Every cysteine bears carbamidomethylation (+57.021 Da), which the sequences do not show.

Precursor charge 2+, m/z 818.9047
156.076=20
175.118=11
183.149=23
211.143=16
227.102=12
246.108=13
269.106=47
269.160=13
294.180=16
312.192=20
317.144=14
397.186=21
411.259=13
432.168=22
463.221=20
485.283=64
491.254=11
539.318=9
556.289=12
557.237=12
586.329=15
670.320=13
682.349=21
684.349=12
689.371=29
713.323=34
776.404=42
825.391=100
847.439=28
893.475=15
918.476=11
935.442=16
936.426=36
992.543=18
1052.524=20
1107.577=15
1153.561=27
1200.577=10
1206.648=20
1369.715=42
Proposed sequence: SGEPLTVQPGDGMVLH
Match confidence: 0.99
Modifications: none
Elemental formula: C70H113N19O24S
Precursor mass error: +1.3 ppm
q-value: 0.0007
Measured neutral mass: 1635.795 Da
Cleavage: one end was not made by the enzyme
Fragment ions: 825.391 -> y8; 936.426 -> y9-NH3; 1153.561 -> y11; 682.349 -> y13²⁺; 1052.524 -> y10; 312.192 -> internal PLT; 156.076 -> y1; 294.180 -> internal PLT-H2O; 935.442 -> y9-H2O; 246.108 -> a3; 269.160 -> y2; 411.259 -> internal PLTV; 557.237 -> internal PGDGMV; 684.349 -> b7; 556.289 -> y5; 539.318 -> internal PLTVQ

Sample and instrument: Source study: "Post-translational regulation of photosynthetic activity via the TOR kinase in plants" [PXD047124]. Organism(s): Nicotiana benthamiana. Conditions of this sample: material: leaf; treatment: AZD-8055 (TOR inhibitor); dose: 10 µM. Protease: trypsin. Run on Q Exactive, fragmented with HCD.